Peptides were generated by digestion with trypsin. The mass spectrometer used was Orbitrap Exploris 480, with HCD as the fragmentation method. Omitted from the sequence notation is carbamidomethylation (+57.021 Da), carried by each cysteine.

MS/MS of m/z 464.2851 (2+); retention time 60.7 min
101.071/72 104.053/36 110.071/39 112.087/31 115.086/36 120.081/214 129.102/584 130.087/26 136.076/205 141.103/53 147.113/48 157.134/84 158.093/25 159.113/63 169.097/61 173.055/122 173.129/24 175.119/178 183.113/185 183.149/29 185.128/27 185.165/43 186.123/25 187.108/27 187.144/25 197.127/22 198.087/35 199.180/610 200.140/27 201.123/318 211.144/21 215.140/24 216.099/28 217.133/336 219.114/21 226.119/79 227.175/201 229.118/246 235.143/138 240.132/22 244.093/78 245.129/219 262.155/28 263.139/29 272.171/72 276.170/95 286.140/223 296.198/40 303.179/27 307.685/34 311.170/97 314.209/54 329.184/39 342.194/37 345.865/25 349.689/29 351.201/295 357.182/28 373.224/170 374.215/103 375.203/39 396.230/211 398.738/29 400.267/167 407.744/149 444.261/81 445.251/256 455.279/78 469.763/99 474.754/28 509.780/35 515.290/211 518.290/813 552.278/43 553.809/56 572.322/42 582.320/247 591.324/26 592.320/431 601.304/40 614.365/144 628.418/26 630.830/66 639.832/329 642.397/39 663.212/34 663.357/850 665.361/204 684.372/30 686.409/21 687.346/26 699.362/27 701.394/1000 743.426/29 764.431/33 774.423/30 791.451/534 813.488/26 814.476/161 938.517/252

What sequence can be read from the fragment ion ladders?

The precursor has m/z 464.2851 and charge 2+, which gives a neutral mass of 926.556 Da.

y-ion ladder, read starting at the C-terminus, from H2O plus a proton (19.018):
y1 175.119: +156.101 = R
y2 272.171: +97.052 = P
y3 400.267: +128.096 = K
y4 515.290: +115.023 = D
y5 614.365: +99.075 = V
y6 701.394: +87.029 = S
y7 814.476: +113.082 = L/I
Final y -> MH+: 113.09 = L/I

We read the b series from the N-terminus, starting from a proton (1.007):
b2 227.175: +226.168 = tentatively L/I + L/I
b3 314.209: +87.034 = S

The matched peptide reads LLSVDKPR and has a calculated mass of 926.555 Da. The steps do not tell L from I, so the letters chosen there are not shown by the ladders.

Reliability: 99%
Ions assigned:
- immonium R-17, 112.09
- y(1)-17, 158.09
- y(1), 175.12
- a(2), 199.18
- b(2), 227.18
- y(2), 272.17
- b(3)-18, 296.20
- y(5)(2+), 307.69
- b(3), 314.21
- y(6)-18(2+), 342.19
- y(6)(2+), 351.20
- y(7)-18(2+), 398.74
- y(3), 400.27
- y(7)(2+), 407.74
- p-18(2+), 455.28
- y(4), 515.29
- y(5), 614.37
- y(6)-17, 684.37
- y(6), 701.39
- y(7), 814.48